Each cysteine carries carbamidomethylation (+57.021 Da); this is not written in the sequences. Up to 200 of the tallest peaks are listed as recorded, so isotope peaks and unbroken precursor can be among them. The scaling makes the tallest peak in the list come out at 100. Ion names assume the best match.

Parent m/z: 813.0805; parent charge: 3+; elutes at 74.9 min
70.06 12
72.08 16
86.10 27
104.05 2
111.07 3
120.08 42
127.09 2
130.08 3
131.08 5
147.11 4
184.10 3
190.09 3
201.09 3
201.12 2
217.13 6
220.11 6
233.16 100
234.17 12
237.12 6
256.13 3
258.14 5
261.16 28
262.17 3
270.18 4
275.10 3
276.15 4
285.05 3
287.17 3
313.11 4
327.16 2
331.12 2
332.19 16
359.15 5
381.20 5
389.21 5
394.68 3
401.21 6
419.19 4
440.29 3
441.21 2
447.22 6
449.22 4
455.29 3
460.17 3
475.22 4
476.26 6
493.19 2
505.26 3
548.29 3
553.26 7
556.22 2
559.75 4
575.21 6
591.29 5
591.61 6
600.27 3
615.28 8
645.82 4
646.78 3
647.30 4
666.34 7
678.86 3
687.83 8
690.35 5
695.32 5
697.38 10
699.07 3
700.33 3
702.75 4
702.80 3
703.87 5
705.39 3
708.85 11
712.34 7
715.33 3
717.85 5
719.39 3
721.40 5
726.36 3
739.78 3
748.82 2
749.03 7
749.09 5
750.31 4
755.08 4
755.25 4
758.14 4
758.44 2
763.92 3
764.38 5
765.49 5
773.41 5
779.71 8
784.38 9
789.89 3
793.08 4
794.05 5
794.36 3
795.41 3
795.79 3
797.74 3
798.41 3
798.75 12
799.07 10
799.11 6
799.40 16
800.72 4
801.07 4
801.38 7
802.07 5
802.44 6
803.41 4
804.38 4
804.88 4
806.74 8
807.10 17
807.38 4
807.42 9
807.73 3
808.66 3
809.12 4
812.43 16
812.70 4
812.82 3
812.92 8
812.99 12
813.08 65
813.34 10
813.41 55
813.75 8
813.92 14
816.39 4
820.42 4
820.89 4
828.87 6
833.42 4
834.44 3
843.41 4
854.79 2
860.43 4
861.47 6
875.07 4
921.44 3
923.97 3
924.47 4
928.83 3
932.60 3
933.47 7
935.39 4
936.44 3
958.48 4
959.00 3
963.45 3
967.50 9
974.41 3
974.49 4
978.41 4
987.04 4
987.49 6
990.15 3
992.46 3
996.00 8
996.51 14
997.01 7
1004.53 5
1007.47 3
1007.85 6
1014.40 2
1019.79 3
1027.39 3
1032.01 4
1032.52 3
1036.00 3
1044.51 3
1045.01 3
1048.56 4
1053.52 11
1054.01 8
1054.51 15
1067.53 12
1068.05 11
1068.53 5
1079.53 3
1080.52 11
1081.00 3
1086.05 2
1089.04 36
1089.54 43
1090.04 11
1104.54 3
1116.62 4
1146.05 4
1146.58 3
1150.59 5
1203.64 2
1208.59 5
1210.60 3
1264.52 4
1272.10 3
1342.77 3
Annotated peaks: 276.15 (y2 +EK); 476.26 (y4 +LS); 591.29 (y5 +D); 1116.62 (y10); 1203.64 (y11 +S); 967.50 (y17²⁺); 996.00 (y18²⁺ +G); 1053.52 (y19²⁺ +D); 1089.04 (y20²⁺ +A); 726.36 (y20³⁺); 261.16 (b2 +FL); 332.19 (b3 +A); 447.22 (b4 +D); 833.42 (b8); 717.85 (b13²⁺); 923.97 (b17²⁺); 1146.05 (b21²⁺); 258.14 (y2-H2O); 958.48 (y17-H2O²⁺); 959.00 (y17-NH3²⁺); 987.49 (y18-NH3²⁺); 1044.51 (y19-H2O²⁺); 1080.52 (y20-NH3²⁺); 816.39 (b8-NH3); 1079.53 (b10-H2O); 708.85 (b13-H2O²⁺); 233.16 (a2); 813.08 (p³⁺); 86.10 (imm L/I); 120.08 (imm F); 234.17 (a2+i); 262.17 (b2+i); 813.41 (p³⁺+i); 813.75 (p³⁺+2i); 924.47 (b17²⁺+i); 996.51 (y18²⁺+i); 997.01 (y18²⁺+2i); 1045.01 (y19-H2O²⁺+i); 1089.54 (y20²⁺+i); 1090.04 (y20²⁺+2i)
Interpretation: FLADGSAK(carb)YTHSLGLELDLSEK, probability 0.60

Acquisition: The biological source of the sample is Morus alba. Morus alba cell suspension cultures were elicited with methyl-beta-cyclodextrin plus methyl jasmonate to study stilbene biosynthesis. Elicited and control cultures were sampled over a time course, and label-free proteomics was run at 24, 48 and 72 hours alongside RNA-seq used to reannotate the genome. Experimental condition: material: suspension culture cells; extract: total protein, phenol extraction, tryptic digest. Proteins were cut into peptides with trypsin. Mass spectrometer 6550 iFunnel Q-TOF LC/MS, fragmentation CID.